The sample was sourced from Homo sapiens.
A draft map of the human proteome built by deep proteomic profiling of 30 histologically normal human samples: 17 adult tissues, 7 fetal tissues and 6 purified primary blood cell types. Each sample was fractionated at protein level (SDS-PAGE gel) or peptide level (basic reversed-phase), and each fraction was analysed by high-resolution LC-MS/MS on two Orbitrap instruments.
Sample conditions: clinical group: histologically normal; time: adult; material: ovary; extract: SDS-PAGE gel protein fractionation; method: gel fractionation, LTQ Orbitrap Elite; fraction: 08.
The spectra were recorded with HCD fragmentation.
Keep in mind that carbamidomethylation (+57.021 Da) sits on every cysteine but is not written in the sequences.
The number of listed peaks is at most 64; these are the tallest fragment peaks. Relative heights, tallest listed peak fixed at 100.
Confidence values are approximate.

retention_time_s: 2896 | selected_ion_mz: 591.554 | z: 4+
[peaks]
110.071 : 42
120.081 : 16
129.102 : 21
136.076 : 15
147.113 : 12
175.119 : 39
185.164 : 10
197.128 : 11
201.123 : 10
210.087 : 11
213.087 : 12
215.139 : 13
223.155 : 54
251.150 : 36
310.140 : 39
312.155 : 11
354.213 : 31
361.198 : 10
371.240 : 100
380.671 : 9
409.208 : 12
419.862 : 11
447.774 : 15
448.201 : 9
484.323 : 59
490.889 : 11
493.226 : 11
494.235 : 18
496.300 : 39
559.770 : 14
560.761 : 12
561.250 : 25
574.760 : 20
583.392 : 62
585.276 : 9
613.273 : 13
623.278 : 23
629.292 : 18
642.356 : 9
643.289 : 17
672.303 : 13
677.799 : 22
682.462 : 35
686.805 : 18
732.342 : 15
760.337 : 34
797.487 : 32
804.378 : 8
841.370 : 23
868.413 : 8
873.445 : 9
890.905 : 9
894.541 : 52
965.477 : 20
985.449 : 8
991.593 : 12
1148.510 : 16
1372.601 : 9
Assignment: HIQDEHPQYHSPPDVVIPVR - 99%
Modifications: none | Formula: C106H159N31O31 | Share of listed intensity explained: 80% | Backbone bonds with an ion: 15 of 19 | Protein: Disintegrin and metalloproteinase domain-containing protein 29 (ADAM29, Q9UKF5) | Location: 19-38 | Organism: Homo sapiens | Neutral mass: 2362.187 Da
Annotated peaks: 110.07 imm(H), 136.08 imm(Y), 175.12 y1, 197.13 int(PV), 213.09 int(PD), 223.16 a2, 251.15 b2, 310.14 int(PPD), 312.16 int(PDV), 354.21 y3-NH3, 361.20 b3-H2O, 371.24 y3, 380.67 b6^2, 409.21 int(PPDV), 447.77 y8^2, 484.32 y4, 493.23 b8^2, 494.24 b4, 496.30 y9^2, 561.25 b14^3, 574.76 b9^2, 583.39 y5, 613.27 int(PQYHS), 623.28 b5, 643.29 b10^2, 677.80 b11-H2O^2, 682.46 y6, 686.81 b11^2, 732.34 a6, 760.34 b6, 797.49 y7, 841.37 b14^2, 890.91 b15^2, 894.54 y8, 985.45 b8, 991.59 y9, 1148.51 b9, 1372.60 b11